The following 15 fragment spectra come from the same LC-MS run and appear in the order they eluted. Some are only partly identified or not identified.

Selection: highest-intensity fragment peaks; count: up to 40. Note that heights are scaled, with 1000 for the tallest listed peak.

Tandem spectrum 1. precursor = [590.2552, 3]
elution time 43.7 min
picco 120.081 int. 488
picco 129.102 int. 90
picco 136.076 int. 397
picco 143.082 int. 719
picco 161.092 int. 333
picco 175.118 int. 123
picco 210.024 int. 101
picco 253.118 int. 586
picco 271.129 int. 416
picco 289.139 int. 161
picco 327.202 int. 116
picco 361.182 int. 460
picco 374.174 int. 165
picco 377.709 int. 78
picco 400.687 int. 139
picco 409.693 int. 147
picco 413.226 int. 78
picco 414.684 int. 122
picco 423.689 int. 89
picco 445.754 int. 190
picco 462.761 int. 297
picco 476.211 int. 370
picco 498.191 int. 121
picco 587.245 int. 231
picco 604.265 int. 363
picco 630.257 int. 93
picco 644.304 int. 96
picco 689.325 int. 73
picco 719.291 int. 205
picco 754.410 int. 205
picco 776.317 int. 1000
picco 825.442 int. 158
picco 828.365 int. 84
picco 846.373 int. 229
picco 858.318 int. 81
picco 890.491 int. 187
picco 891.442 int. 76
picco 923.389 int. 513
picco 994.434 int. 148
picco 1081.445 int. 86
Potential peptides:
1. HKDGSYSAFGDQN(+0.98)GER	0.99
Precursor neutral mass: 1767.744 Da
Order not shown by the fragments: H1-Y6, G14-E15
Peak identities: 120.081 -> F immonium | 136.076 -> Y immonium | 175.118 -> y1 | 361.182 -> y3 | 414.684 -> b8-H2O++ | 423.689 -> b8++ | 476.211 -> y4 | 587.245 -> y5-NH3 | 604.265 -> y5 | 719.291 -> y6 | 776.317 -> y7 | 828.365 -> b8-H2O | 846.373 -> b8 | 923.389 -> y8 | 994.434 -> y9 | 1081.445 -> y10

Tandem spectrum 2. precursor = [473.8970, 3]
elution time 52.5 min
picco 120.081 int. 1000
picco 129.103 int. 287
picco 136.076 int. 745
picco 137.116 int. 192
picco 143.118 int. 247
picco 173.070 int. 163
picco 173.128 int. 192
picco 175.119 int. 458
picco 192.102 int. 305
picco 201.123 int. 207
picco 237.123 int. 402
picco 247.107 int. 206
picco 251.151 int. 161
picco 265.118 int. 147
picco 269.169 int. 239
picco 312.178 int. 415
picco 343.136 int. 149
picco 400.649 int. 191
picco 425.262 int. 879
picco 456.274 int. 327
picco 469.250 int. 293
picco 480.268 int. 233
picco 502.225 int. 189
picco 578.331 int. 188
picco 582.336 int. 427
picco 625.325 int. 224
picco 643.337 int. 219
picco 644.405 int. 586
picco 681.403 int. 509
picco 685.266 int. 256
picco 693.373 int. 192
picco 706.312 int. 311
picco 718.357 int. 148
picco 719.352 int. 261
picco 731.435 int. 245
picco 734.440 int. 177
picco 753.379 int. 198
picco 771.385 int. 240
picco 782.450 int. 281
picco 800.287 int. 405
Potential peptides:
1. KNDGSFGAW(+31.99)LHR	0.90
Precursor neutral mass: 1418.669 Da
Order not shown by the fragments: K1-S5
Peak identities: 120.081 -> F immonium | 175.119 -> y1 | 312.178 -> y2 | 425.262 -> y3 | 502.225 -> b5 | 643.337 -> y4 | 706.312 -> b7 | 771.385 -> y6

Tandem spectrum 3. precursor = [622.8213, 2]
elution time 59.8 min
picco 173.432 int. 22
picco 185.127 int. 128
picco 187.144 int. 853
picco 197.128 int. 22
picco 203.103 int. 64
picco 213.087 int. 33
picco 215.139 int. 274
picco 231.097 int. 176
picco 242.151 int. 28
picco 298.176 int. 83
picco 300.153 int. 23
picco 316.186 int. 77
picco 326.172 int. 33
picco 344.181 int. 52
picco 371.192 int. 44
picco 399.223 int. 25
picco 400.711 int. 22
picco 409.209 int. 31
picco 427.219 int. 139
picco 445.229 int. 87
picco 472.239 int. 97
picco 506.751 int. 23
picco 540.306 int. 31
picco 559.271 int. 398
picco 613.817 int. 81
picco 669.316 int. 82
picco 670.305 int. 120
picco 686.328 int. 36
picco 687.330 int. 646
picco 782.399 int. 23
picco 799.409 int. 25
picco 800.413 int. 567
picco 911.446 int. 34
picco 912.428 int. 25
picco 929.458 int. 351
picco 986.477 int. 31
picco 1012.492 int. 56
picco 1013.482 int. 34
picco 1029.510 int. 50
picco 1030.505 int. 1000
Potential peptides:
1. TLTEIQSTADR(+10.01)	0.99
Precursor neutral mass: 1243.628 Da
Order not shown by the fragments: T1-L2
Peak identities: 185.127 -> y1 | 187.144 -> a2 | 197.128 -> b2-H2O | 203.103 -> internal TE-CO | 213.087 -> internal TE-H2O | 215.139 -> b2 | 231.097 -> internal TE | 242.151 -> internal IQ | 298.176 -> b3-H2O | 300.153 -> y2 | 316.186 -> b3 | 326.172 -> internal LTE-H2O | 344.181 -> internal LTE | 371.192 -> y3 | 400.711 -> y7++ | 427.219 -> b4-H2O | 445.229 -> b4 | 472.239 -> y4 | 506.751 -> y9-H2O++ | 540.306 -> b5-H2O | 559.271 -> y5 | 613.817 -> prec-H2O++ | 669.316 -> y6-H2O | 670.305 -> y6-NH3 | 687.330 -> y6 | 782.399 -> y7-H2O | 800.413 -> y7 | 911.446 -> y8-H2O | 912.428 -> y8-NH3 | 929.458 -> y8 | 1012.492 -> y9-H2O | 1013.482 -> y9-NH3 | 1030.505 -> y9

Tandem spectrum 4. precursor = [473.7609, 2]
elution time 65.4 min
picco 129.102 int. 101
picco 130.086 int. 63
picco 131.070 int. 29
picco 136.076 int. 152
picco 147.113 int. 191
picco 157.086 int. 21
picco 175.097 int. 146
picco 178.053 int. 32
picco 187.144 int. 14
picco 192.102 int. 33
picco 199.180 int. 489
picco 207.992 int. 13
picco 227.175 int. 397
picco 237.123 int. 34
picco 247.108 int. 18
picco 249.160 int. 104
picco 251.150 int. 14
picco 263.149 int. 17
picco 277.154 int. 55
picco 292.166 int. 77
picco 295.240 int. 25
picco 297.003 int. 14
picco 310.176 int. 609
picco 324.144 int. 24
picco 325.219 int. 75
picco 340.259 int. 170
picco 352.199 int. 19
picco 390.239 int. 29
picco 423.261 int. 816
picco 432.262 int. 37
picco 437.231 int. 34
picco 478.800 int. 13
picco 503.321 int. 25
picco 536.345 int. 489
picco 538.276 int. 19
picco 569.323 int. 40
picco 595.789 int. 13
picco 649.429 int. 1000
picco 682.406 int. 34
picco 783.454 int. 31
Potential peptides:
1. YTIHWVK	0.85
2. none of these	0.15
Precursor neutral mass: 945.507 Da
Order not shown by the fragments: W5-V6
Peak identities: 129.102 -> y1-H2O | 130.086 -> y1-NH3 | 136.076 -> Y immonium | 147.113 -> y1 | 237.123 -> a2 | 247.108 -> b2-H2O | 432.262 -> y3 | 569.323 -> y4 | 682.406 -> y5 | 783.454 -> y6

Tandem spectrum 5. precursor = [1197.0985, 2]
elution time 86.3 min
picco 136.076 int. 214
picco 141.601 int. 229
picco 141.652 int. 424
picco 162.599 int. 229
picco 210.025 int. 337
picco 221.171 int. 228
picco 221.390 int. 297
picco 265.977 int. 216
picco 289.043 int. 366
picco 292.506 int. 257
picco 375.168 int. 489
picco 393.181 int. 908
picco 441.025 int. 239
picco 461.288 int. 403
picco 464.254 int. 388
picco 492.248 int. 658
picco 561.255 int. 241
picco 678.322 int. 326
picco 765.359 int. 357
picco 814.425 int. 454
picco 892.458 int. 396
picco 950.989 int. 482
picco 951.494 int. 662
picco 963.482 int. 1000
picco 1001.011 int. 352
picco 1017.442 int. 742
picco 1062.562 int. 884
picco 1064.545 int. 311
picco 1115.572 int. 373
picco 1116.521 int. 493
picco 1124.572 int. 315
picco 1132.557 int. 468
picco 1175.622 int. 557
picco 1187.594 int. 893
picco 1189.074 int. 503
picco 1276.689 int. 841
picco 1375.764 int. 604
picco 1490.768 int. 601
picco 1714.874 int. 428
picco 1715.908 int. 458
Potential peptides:
1. YTQVWSHDVTIVANSTEASRK isolated at M+1	0.99
Precursor neutral mass: 2392.182 Da (M+1 peak)
Order not shown by the fragments: Y1-T2, N14-E17, A18-K21
Peak identities: 136.076 -> Y immonium | 375.168 -> b3-H2O | 393.181 -> b3 | 461.288 -> y4 | 464.254 -> a4 | 492.248 -> b4 | 678.322 -> b5 | 765.359 -> b6 | 814.425 -> y15++ | 892.458 -> y8 | 950.989 -> y17++ | 951.494 -> y17++ iso1 | 963.482 -> y9 | 1017.442 -> b8 | 1062.562 -> y10 | 1064.545 -> y19++ | 1116.521 -> b9 | 1175.622 -> y11 | 1187.594 -> prec-H2O++ | 1276.689 -> y12 | 1375.764 -> y13 | 1490.768 -> y14 | 1714.874 -> y16

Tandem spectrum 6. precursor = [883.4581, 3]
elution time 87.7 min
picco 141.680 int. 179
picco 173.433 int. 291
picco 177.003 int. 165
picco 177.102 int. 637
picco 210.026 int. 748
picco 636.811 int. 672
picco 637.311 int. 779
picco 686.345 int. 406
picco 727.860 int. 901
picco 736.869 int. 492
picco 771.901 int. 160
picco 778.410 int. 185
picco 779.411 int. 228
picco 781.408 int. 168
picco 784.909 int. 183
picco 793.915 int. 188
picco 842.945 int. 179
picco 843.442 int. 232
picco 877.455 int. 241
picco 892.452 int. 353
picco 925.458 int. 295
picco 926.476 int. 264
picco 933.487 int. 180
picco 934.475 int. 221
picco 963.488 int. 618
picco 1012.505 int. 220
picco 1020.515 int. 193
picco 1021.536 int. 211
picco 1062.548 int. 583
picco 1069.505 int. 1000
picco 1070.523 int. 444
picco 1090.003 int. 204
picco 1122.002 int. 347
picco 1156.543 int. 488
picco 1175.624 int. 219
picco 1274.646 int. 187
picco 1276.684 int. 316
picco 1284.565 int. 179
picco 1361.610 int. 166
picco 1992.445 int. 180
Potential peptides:
1. VRYTQVWSHDVTIVANSTEASRK isolated at M+1	0.90
Precursor neutral mass: 2647.352 Da (M+1 peak)
Order not shown by the fragments: R2-W7, H9-D10, S17-K23
Peak identities: 636.811 -> b10++ | 637.311 -> b10++ iso1 | 686.345 -> b11++ | 727.860 -> b12-H2O++ | 736.869 -> b12++ | 778.410 -> y7 | 779.411 -> y7 iso1 | 784.909 -> b13-NH3++ | 842.945 -> b14++ | 843.442 -> b14++ iso1 | 877.455 -> prec-NH3+++ | 892.452 -> y8 | 926.476 -> b16-H2O++ | 933.487 -> b7 | 963.488 -> y9 | 1020.515 -> b8 | 1062.548 -> y10 | 1175.624 -> y11 | 1274.646 -> y22++ | 1276.684 -> y12

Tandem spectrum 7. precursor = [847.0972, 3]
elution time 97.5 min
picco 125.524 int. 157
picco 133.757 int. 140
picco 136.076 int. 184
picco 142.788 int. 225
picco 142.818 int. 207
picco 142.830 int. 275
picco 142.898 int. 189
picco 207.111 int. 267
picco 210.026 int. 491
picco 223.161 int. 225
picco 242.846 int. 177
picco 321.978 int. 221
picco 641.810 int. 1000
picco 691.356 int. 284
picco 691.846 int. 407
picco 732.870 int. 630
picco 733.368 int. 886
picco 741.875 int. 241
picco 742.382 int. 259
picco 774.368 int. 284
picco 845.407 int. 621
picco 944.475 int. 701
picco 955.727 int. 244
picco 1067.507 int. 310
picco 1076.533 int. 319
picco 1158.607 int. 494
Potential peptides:
1. VR(+10.01)YTQVWSHDVTIVANSTEASR(+10.01)	0.90
Precursor neutral mass: 2538.270 Da
Order not shown by the fragments: V1-V11, N16-R22
Peak identities: 136.076 -> Y immonium | 691.356 -> b11++ | 732.870 -> b12-H2O++ | 733.368 -> b12-NH3++ | 741.875 -> b12++ | 742.382 -> b12++ iso1 | 774.368 -> y7 | 845.407 -> y8 | 944.475 -> y9 | 1158.607 -> y11

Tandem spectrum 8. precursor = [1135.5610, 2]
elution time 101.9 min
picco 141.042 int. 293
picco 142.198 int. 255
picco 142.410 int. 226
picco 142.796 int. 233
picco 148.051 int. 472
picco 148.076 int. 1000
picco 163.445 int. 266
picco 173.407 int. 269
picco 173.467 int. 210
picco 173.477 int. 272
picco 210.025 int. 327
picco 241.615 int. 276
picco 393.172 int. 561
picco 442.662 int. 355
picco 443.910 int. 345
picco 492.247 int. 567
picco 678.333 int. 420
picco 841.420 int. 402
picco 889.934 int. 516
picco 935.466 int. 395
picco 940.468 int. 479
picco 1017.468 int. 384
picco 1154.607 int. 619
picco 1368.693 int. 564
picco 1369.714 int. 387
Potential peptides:
1. YTQVWSHDVTIVANSTEASR(+6.02)	0.90
Precursor neutral mass: 2269.107 Da
Order not shown by the fragments: Y1-Q3, S6-H7, D8-V9, T10-I11, A13-R20
Peak identities: 393.172 -> b3 | 492.247 -> b4 | 678.333 -> b5 | 841.420 -> y8 | 889.934 -> y16++ | 940.468 -> y9 | 1154.607 -> y11 | 1368.693 -> y13

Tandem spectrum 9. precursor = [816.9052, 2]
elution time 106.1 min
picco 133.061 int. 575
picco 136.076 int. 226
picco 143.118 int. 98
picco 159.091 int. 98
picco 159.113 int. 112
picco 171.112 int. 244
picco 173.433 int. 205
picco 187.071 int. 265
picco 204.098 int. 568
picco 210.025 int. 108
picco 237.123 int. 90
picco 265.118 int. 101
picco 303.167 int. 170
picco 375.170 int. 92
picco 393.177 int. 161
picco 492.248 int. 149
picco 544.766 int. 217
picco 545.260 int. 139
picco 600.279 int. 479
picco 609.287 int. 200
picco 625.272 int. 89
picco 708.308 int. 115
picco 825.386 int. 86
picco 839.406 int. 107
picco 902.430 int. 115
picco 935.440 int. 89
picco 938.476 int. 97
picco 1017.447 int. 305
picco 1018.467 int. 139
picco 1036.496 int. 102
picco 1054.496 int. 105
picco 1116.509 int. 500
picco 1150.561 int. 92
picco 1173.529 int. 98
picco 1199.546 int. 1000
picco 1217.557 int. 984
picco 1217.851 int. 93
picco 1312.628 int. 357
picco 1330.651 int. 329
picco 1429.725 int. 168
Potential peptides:
1. YTQVWSHDVTIVAN	0.99
Precursor neutral mass: 1631.796 Da
Order not shown by the fragments: Y1-T2, W5-H7
Peak identities: 133.061 -> y1 | 136.076 -> Y immonium | 143.118 -> internal VA-CO | 159.091 -> W immonium | 171.112 -> internal VA | 187.071 -> y2-NH3 | 204.098 -> y2 | 237.123 -> a2 | 265.118 -> b2 | 303.167 -> y3 | 375.170 -> b3-H2O | 393.177 -> b3 | 492.248 -> b4 | 600.279 -> b10-H2O++ | 609.287 -> b10++ | 902.430 -> b7 | 938.476 -> y9-NH3 | 1017.447 -> b8 | 1116.509 -> b9 | 1199.546 -> b10-H2O | 1217.557 -> b10 | 1312.628 -> b11-H2O | 1330.651 -> b11 | 1429.725 -> b12

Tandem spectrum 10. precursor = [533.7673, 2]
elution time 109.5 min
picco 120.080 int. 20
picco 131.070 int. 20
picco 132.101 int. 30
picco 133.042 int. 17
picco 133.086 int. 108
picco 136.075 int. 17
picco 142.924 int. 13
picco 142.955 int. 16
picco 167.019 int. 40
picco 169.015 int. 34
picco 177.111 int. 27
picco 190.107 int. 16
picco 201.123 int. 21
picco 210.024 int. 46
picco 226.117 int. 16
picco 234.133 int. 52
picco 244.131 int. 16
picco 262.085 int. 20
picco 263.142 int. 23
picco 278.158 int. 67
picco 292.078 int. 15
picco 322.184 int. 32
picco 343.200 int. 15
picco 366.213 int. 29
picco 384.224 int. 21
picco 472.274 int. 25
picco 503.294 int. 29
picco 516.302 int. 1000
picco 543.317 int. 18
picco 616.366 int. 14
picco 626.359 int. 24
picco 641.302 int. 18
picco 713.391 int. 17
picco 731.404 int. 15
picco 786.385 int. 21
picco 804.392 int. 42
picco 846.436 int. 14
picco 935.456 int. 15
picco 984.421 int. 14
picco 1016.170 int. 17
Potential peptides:
1. DKVSLTC(+57.02)MI	0.80
2. none of these	0.20
Precursor neutral mass: 1065.520 Da
Peak identities: 132.101 -> y1 | 133.042 -> C(cam) immonium | 226.117 -> b2-H2O | 244.131 -> b2 | 263.142 -> y2 | 343.200 -> b3 | 543.317 -> b5 | 626.359 -> b6-H2O | 786.385 -> b7-H2O | 804.392 -> b7

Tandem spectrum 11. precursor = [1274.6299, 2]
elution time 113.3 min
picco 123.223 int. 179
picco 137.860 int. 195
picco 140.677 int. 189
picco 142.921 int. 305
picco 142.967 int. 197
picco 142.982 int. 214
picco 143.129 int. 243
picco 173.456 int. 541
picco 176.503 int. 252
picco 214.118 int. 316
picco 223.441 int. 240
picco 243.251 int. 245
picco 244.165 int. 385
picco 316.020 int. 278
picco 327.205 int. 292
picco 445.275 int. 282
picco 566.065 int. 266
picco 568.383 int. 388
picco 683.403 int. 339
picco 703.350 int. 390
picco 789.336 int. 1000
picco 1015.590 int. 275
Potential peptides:
1. VNLKLDQADVVDC(+57.02)STSVC(+57.02)GELPK isolated at M+1	0.90
Precursor neutral mass: 2547.245 Da (M+1 peak)
Order not shown by the fragments: V1-N2, K4-L5, Q7-V17, C18-L21, P22-K23
Peak identities: 214.118 -> b2 | 244.165 -> y2 | 327.205 -> b3 | 568.383 -> b5 | 683.403 -> b6 | 703.350 -> y6

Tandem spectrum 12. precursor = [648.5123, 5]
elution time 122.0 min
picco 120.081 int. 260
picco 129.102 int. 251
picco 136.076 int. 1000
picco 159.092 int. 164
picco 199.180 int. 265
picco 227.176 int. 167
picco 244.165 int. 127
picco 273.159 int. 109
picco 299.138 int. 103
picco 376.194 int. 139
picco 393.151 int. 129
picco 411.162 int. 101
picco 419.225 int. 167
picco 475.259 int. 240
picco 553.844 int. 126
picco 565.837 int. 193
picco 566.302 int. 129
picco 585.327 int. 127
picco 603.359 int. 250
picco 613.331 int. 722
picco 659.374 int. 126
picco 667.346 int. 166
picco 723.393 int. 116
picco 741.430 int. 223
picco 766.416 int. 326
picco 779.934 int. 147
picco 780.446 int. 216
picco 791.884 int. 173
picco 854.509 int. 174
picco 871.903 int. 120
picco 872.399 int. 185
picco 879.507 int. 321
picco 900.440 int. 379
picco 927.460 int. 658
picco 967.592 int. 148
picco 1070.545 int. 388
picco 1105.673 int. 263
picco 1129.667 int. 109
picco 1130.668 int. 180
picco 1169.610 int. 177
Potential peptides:
1. ISRVEAEDLGVYYC(+57.02)FQGSHVPYTFGGGTK isolated at M+1	0.90
Precursor neutral mass: 3237.525 Da (M+1 peak)
Order not shown by the fragments: I1-E5, A6-D8, L9-G10, F15-V20, P21-Y22, G25-K29
Peak identities: 120.081 -> F immonium | 129.102 -> y1-H2O | 136.076 -> Y immonium | 419.225 -> y5 | 566.302 -> y6 | 585.327 -> b5 | 667.346 -> y7 | 791.884 -> y15++ | 871.903 -> y16++ | 872.399 -> y16++ iso1 | 900.440 -> b8 | 927.460 -> y9 | 1070.545 -> b10 | 1169.610 -> b11

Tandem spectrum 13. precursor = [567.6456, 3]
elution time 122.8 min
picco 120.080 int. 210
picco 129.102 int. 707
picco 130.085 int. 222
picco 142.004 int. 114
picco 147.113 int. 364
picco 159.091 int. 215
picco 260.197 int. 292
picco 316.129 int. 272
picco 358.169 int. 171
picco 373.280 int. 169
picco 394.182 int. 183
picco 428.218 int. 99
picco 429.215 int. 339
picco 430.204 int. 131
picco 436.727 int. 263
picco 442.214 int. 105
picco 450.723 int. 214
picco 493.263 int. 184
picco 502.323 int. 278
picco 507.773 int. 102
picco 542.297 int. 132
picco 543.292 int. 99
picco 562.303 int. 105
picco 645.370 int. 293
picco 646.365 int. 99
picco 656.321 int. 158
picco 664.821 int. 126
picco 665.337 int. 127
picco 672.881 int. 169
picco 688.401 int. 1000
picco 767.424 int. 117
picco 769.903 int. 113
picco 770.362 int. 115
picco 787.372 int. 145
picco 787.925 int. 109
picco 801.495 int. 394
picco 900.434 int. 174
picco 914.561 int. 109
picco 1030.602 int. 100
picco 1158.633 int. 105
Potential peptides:
1. KNN(+0.98)GKEDLIWEILK	0.80
2. KN(+0.98)NGKEDLIWEILK	0.15
Precursor neutral mass: 1699.915 Da
Peak identities (first sequence): 129.102 -> y1-H2O | 130.085 -> y1-NH3 | 147.113 -> y1 | 159.091 -> W immonium | 260.197 -> y2 | 316.129 -> internal WE | 358.169 -> b3 | 373.280 -> y3 | 394.182 -> b7++ | 429.215 -> internal IWE | 442.214 -> b8-NH3++ | 450.723 -> b8++ | 502.323 -> y4 | 542.297 -> internal LIWE | 543.292 -> b5 | 656.321 -> b11-NH3++ | 664.821 -> b11++ | 688.401 -> y5 | 787.372 -> b7 | 801.495 -> y6 | 900.434 -> b8 | 914.561 -> y7 | 1158.633 -> y9

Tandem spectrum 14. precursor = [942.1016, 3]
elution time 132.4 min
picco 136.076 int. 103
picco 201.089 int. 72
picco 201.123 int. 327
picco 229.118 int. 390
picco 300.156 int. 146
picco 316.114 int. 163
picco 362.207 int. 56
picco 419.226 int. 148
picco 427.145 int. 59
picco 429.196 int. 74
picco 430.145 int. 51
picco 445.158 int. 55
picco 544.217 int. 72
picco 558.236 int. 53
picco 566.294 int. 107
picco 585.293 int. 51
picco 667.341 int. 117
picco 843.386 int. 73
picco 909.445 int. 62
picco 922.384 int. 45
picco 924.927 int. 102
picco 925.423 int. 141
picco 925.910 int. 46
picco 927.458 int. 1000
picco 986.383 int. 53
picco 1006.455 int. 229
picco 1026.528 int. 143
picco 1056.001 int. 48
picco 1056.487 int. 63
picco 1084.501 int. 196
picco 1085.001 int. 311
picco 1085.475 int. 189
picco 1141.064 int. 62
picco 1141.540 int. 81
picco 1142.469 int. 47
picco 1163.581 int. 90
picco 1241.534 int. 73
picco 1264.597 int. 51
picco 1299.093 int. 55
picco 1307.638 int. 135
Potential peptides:
1. VEAEDLGVYYCFQGSHVPYTFGGGTK	0.99
Precursor neutral mass: 2823.283 Da
Order not shown by the fragments: V1-E2, D5-L6, G7-V8, C11-Q13, G14-S15, P18-Y19, G23-K26
Peak identities: 136.076 -> Y immonium | 201.089 -> internal EA | 201.123 -> a2 | 229.118 -> b2 | 300.156 -> b3 | 316.114 -> internal AED | 362.207 -> y4 | 419.226 -> y5 | 429.196 -> b4 | 430.145 -> internal YYC | 445.158 -> internal EAED | 566.294 -> y6 | 667.341 -> y7 | 843.386 -> y16++ | 909.445 -> y9-H2O | 924.927 -> y17++ | 925.423 -> y17++ iso1 | 927.458 -> y9 | 1006.455 -> y18++ | 1026.528 -> y10 | 1084.501 -> y20++ | 1085.001 -> y20++ iso1 | 1163.581 -> y11 | 1307.638 -> y13

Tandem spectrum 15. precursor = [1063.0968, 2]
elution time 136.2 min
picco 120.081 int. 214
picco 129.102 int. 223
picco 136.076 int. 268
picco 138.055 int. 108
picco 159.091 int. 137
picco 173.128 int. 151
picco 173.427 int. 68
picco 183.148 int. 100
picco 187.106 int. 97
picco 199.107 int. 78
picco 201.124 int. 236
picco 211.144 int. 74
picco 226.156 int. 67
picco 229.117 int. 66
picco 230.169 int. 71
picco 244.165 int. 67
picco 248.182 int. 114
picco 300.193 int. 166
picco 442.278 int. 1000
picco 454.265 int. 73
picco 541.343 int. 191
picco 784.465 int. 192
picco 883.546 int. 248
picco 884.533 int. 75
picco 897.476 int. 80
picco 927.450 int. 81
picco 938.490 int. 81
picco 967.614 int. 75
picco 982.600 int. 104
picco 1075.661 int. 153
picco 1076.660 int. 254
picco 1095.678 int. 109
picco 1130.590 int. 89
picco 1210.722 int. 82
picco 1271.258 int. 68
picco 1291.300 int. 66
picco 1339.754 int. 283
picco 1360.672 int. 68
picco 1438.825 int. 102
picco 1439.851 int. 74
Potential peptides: none found
Precursor neutral mass: 2124.179 Da

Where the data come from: The sample was digested using trypsin. Acquisition: HCD on Orbitrap Fusion.